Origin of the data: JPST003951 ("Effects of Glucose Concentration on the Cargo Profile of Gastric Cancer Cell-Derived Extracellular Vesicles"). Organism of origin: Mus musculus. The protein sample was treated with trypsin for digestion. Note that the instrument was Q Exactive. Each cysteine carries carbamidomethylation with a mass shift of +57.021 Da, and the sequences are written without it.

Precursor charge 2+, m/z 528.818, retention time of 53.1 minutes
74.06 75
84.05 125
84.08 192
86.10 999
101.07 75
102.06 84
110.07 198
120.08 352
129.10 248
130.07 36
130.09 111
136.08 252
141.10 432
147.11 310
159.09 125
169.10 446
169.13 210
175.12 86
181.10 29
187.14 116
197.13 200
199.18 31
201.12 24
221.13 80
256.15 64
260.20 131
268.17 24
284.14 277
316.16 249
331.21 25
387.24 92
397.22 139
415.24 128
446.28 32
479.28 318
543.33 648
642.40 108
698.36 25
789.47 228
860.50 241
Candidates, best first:
* VPAFVPWIK (99%)
PTMs: none; Elemental formula: C55H81N11O10; Theoretical neutral mass: 1055.6168 Da; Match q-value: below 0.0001; Protein match: Neurotrypsin (Prss12, O08762); Protein positions: 748-756; Organism: Mus musculus; Order not shown by the fragments: none
Assigned peaks: immonium K-NH3 at 84.08, immonium L/I at 86.10, immonium F at 120.08, y1-H2O at 129.10, y1-NH3 at 130.09, int(PA-CO) at 141.10, y1 at 147.11, immonium W at 159.09, int(PA) at 169.10, a2 at 169.13, b2 at 197.13, int(PW-CO) at 256.15, y2 at 260.20, b3 at 268.17, int(PW) at 284.14, int(PAF) at 316.16, a4 at 387.24, b4-H2O at 397.22, b4 at 415.24, y3 at 446.28, y8 2+ at 479.28, y4 at 543.33, y5 at 642.40, int(PAFVPW) at 698.36, y6 at 789.47, y7 at 860.50